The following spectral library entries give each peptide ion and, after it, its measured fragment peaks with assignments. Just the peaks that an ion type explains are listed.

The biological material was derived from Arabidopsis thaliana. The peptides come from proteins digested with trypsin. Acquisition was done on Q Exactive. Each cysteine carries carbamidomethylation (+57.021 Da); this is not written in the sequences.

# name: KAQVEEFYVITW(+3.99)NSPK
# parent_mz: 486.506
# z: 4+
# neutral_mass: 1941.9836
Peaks
[445.240, 26] y4+
[556.314, 20] b5+
[618.291, 19] y5-NH3+
[635.321, 24] y5+
[657.364, 5] a6+
[667.340, 10] b6-H2O+
[685.353, 38] b6+
[718.355, 19] y6-H2O+
[736.367, 100] y6+
[814.423, 15] b7-H2O+
[832.426, 63] b7+
[849.447, 70] y7+
[930.507, 10] y8-H2O+
[948.519, 39] y8+
[977.477, 8] b8-H2O+
[995.487, 49] b8+
[1094.560, 21] b9+
[1111.587, 13] y9+
//
Estimated probability: 90%

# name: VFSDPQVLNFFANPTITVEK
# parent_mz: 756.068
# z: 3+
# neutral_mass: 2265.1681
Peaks
[589.357, 9] y5+
[656.311, 8] b6-H2O+
[674.317, 26] b6+
[690.413, 5] y6+
[699.383, 10] internal-PQVLNF
[773.390, 37] b7+
[787.461, 100] y7+
[886.473, 19] b8+
[901.497, 45] y8+
[972.537, 65] y9+
[983.493, 12] b9-NH3+
[1000.515, 28] b9+
[1119.597, 59] y10+
[1147.581, 36] b10+
[1266.677, 29] y11+
[1380.724, 27] y12+
//
Estimated probability: 99%

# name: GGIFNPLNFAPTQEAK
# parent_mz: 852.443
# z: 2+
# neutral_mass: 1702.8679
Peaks
[456.214, 5] internal-PTQE
[475.248, 3] y4+
[527.250, 3] internal-PTQEA
[569.271, 3] b6-NH3+
[608.329, 9] y11++
[673.355, 44] y6+
[744.401, 20] y7+
[891.463, 17] y8+
[1005.507, 27] y9+
[1118.578, 10] y10+
[1215.643, 100] y11+
[1329.686, 16] y12+
//
Estimated probability: 99%